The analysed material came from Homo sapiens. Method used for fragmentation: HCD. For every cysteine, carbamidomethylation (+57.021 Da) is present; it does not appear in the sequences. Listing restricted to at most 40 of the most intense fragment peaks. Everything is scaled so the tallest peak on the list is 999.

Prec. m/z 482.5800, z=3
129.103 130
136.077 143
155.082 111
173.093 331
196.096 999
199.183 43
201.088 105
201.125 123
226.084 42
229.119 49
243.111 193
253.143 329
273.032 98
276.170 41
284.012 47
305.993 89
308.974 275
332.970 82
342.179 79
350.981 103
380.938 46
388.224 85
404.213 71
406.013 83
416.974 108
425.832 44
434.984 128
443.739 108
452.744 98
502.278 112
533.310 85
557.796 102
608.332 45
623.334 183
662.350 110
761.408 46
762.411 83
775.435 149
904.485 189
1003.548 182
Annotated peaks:
- 173.093: a2
- 201.088: b2
- 276.170: y2
- 342.179: internal-NQV
- 388.224: y6^2+
- 443.739: y7-H2O^2+
- 452.744: y7^2+
- 502.278: y8^2+
- 533.310: y4
- 557.796: y9-NH3^2+
- 623.334: y10^2+
- 662.350: y5
- 775.435: y6
- 904.485: y7
- 1003.548: y8
Ranking: {"AENQVELEEKTR": 0.90}
Modifications: none
Chemical formula: C59H100N18O24
Calculated mass: 1444.7158 Da
Share of listed intensity explained: 36%
Cleavages seen: 7 of 11
Protein: Short coiled-coil protein (SCOC, Q9UIL1)
Residues: 88-99
Protein's organism: Homo sapiens
Precursor neutral mass: 1444.718 Da